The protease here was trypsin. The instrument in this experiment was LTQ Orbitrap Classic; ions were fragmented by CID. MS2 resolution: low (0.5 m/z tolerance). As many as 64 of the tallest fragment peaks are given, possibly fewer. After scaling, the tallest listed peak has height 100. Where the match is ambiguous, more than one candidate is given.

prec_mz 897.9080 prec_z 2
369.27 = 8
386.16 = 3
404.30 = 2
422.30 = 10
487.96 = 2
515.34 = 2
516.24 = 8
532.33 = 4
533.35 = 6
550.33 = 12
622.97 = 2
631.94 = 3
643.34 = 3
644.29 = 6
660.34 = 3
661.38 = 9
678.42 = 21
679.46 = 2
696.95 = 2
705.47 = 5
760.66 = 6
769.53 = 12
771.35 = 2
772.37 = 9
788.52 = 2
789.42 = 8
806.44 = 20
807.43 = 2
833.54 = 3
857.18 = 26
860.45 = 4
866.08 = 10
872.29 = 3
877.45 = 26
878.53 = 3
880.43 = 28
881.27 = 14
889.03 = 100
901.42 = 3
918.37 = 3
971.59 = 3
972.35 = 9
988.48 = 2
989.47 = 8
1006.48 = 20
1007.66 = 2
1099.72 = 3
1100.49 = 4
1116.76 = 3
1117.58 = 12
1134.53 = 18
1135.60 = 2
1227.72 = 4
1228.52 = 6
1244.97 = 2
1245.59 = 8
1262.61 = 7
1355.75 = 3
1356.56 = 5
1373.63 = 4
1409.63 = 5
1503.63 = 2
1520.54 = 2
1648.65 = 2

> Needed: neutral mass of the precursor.
M = (m/z − 1.00728) × 2 = 1793.801 Da.

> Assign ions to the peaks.
m/z 422.30: y3
m/z 550.33: y4
m/z 678.42: y5
m/z 806.44: y6
m/z 877.45: y7
m/z 1006.48: y8
m/z 1134.53: y9
m/z 1262.61: y10
m/z 631.94: y10++
m/z 1409.63: y11
m/z 705.47: y11++
m/z 769.53: y12++
m/z 386.16: b3
m/z 661.38: b5
m/z 918.37: b7
m/z 1117.58: b9
m/z 1373.63: b11
m/z 404.30: y3-H2O
m/z 532.33: y4-H2O
m/z 660.34: y5-H2O
m/z 788.52: y6-H2O
m/z 860.45: y7-NH3
m/z 988.48: y8-H2O
m/z 369.27: b3-NH3
m/z 515.34: b4-H2O
m/z 516.24: b4-NH3
m/z 643.34: b5-H2O
m/z 644.29: b5-NH3
m/z 771.35: b6-H2O
m/z 772.37: b6-NH3
m/z 901.42: b7-NH3
m/z 971.59: b8-H2O
m/z 972.35: b8-NH3
m/z 1100.49: b9-NH3
m/z 1227.72: b10-H2O
m/z 1228.52: b10-NH3
m/z 1355.75: b11-H2O
m/z 1356.56: b11-NH3
m/z 1503.63: b12-NH3
m/z 889.03: precursor-H2O++
m/z 679.46: y5 M+1
m/z 807.43: y6 M+1
m/z 878.53: y7 M+1
m/z 1007.66: y8 M+1
m/z 1135.60: y9 M+1

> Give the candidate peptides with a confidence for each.
  QEQFQQEAQQQM(ox)QK - 0.99

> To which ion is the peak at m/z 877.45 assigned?
The m/z 877.45 peak is y7, meaning the last 7 residues (AQQQMQK), charge 1+.

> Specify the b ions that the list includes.
b3, b5, b7, b9 and b11.